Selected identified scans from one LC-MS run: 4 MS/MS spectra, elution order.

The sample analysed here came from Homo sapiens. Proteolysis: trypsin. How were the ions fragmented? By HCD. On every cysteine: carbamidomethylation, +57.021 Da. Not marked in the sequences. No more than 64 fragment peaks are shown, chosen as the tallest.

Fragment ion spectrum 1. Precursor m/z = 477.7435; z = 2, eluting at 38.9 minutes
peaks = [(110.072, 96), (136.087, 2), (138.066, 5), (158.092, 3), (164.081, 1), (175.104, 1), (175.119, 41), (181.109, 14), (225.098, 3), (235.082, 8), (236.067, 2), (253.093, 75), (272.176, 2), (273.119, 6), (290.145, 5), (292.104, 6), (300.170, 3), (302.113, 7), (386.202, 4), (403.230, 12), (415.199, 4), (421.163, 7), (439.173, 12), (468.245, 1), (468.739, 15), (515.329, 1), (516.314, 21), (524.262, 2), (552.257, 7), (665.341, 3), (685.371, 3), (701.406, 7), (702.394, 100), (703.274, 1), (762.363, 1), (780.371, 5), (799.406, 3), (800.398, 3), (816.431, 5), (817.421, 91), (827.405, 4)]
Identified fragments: immonium H = 110.072 | y1-NH3 = 158.092 | y1 = 175.119 | a2 = 225.098 | b2-H2O = 235.082 | b2 = 253.093 | int(WI-CO) = 272.176 | y2-NH3 = 273.119 | y2 = 290.145 | int(WI) = 300.170 | int(DW) = 302.113 | y3-NH3 = 386.202 | y3 = 403.230 | int(DWI) = 415.199 | b3-H2O = 421.163 | b3 = 439.173 | precursor-H2O 2+ = 468.739 | y4 = 516.314 | a4 = 524.262 | b4 = 552.257 | b5 = 665.341 | y5-NH3 = 685.371 | y5 = 702.394 | b6-H2O = 762.363 | b6 = 780.371 | y6-H2O = 799.406 | y6-NH3 = 800.398 | y6 = 817.421
Proposed sequence: HDWIIN(deam)R
Posterior probability: 99%
Close rivals: -

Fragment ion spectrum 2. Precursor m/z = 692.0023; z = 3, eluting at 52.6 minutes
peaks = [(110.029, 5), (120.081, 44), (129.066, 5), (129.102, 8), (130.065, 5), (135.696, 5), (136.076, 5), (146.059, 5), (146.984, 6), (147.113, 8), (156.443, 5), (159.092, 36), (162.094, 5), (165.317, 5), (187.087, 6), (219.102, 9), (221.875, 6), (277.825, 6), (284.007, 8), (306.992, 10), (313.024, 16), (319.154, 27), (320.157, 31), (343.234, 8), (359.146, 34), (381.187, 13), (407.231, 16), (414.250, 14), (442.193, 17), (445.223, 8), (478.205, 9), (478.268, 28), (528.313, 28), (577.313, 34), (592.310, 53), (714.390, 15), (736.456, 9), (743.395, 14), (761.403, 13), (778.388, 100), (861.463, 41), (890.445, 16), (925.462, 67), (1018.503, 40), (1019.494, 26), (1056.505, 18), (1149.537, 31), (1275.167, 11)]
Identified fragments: immonium F = 120.081 | y1-H2O = 129.102 | immonium Y = 136.076 | y1 = 147.113 | immonium W = 159.092 | y3-CH4SO = 343.234 | y6-NH3 2+ = 381.187 | y3 = 407.231 | b3 = 414.250 | int(PSEQ) = 442.193 | y4 = 478.268 | y5-CH4SO = 528.313 | b4 = 577.313 | y5 = 592.310 | y6-CH4SO = 714.390 | b6-H2O = 743.395 | b6 = 761.403 | y6 = 778.388 | y7-CH4SO = 861.463 | b7 = 890.445 | y7 = 925.462 | b8 = 1018.503 | y8 = 1056.505 | b9 = 1149.537
Proposed sequence: KWVYPSEQMFWNAM(ox)LK
Posterior probability: 99%
Close rivals: -

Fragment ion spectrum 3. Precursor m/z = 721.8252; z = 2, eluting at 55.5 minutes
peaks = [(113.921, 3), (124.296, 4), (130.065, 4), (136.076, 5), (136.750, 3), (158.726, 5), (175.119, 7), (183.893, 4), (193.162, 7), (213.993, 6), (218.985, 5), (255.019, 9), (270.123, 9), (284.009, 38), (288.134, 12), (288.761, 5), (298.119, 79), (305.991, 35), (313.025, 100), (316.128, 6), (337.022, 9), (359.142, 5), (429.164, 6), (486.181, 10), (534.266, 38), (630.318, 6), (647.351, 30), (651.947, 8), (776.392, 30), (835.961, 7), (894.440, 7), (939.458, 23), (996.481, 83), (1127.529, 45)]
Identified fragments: immonium Y = 136.076 | y1 = 175.119 | a2 = 288.134 | b2-H2O = 298.119 | b2 = 316.128 | b3-H2O = 429.164 | b4-H2O = 486.181 | y4 = 534.266 | y5-NH3 = 630.318 | y5 = 647.351 | y6 = 776.392 | y7 = 939.458 | y8 = 996.481 | y9 = 1127.529
Proposed sequence: (ac)-SWMGYELPFDR
Posterior probability: 99%
Close rivals: -

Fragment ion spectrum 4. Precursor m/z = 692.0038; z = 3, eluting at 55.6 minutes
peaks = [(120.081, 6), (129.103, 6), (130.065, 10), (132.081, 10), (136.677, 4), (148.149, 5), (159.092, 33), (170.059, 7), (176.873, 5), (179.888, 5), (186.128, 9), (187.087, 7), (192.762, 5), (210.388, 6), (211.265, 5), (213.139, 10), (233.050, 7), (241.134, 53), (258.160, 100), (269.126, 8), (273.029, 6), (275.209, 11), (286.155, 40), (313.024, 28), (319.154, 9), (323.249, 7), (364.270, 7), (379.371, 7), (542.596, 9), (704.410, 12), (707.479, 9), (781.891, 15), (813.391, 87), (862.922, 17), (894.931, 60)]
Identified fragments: immonium F = 120.081 | y1-H2O = 129.103 | immonium W = 159.092 | a2 = 258.160 | y2 = 275.209 | b2 = 286.155 | y13 3+ = 542.596 | y6 = 704.410 | y13 2+ = 813.391 | y14-CH4SO 2+ = 862.922 | y14 2+ = 894.931
Proposed sequence: WVYPSEQM(ox)FWNAMLKK
Posterior probability: 85%
Close rivals: another sequence or form, 15%